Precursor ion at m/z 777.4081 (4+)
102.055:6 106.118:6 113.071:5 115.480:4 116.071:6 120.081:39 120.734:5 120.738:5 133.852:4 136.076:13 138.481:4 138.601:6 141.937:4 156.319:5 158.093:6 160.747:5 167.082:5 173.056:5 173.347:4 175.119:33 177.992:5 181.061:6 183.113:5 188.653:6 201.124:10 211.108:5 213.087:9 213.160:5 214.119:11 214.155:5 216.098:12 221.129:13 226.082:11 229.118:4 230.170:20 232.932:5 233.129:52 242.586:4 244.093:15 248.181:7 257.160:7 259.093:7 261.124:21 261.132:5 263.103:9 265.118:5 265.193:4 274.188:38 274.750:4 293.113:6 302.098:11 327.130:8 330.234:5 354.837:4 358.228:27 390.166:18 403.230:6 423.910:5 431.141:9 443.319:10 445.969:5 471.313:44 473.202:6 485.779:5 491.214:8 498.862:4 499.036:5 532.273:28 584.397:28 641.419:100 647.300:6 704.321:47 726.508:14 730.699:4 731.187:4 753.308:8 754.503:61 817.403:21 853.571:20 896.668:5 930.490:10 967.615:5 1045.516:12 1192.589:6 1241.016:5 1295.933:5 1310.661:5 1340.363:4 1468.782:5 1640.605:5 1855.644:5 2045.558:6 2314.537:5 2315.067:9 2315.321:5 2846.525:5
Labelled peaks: 175.12 [y1], 274.19 [y2], 403.23 [y3], 532.27 [y4], 647.30 [y5], 704.32 [y6], 817.40 [y7], 930.49 [y8], 1045.52 [y9], 1192.59 [y10], 358.23 [b1], 471.31 [b2], 584.40 [b3], 641.42 [b4], 754.50 [b5], 853.57 [b6], 967.62 [b7], 158.09 [y1-NH3], 257.16 [y2-NH3], 330.23 [a1], 443.32 [a2], 726.51 [a5], 173.06 [int(GD)], 201.12 [int(DI-CO)], 213.16 [int(IV)], 214.12 [int(VN)], 216.10 [int(TN)], 226.08 [int(NE-H2O)], 229.12 [int(DI)], 233.13 [int(PY-CO)], 244.09 [int(NE)], 259.09 [int(EE)], 261.12 [int(PY)], 263.10 [int(FD)], 265.12 [int(YE-CO)], 293.11 [int(YE)], 302.10 [int(GDE)], 390.17 [int(PYE)], 431.14 [int(GDEE)], 491.21 [int(PYET)], 753.31 [int(PYETFD)], 102.06 [imm(E)], 120.08 [imm(F)], 136.08 [imm(Y)], 230.17 [cleaved tag]
Proposed peptide: [+229.1629]-QLIGIVNETNLPYETFDILGDEEVR (firm, 99%)
Modifications: a TMT 6/10/11-plex tag on the N-terminus
Molecular formula: C136[13C]4H221N32[15N]O46
Monoisotopic mass: 3105.6073 Da
Precursor neutral mass: 3105.603 Da
Order not shown by the fragments: E8-T15

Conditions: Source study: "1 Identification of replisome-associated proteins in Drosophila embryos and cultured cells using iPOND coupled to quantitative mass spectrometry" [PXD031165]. The sample was obtained from Drosophila melanogaster. Digestion protease: trypsin. Fragmentation technique: HCD.